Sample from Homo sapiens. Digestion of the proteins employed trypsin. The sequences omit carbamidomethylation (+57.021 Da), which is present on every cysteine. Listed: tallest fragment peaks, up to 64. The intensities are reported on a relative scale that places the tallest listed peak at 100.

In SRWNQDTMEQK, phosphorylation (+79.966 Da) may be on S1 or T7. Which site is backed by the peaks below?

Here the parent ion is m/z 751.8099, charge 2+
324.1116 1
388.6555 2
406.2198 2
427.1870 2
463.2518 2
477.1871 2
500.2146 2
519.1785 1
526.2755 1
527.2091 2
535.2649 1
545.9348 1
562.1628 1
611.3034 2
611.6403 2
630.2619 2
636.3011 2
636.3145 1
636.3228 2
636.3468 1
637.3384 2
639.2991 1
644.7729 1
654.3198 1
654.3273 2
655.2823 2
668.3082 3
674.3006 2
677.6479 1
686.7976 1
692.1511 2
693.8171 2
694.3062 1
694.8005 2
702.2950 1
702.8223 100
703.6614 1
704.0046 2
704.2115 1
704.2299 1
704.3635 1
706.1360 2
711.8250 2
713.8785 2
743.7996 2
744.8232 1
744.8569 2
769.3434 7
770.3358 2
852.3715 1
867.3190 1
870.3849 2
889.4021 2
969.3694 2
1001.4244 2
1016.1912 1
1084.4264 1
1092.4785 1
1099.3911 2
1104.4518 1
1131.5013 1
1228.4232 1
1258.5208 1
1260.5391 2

On the basis of b2 at 324.1116, y5 at 636.3011 and y10++ at 668.3082, the site that fits is S1, not T7. Site = S1; peptide = S[Phospho]RWNQDTMEQK.

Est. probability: 0.99
Peak identities:
324.1116  b2
535.2649  y4
636.3011  y5
654.3198  b5-H3PO4
668.3082  y10++
702.8223  precursor-H3PO4++
769.3434  b6-H3PO4
867.3190  b6
870.3849  b7-H3PO4
1001.4244  b8-H3PO4
1099.3911  b8
1228.4232  b9
1258.5208  b10-H3PO4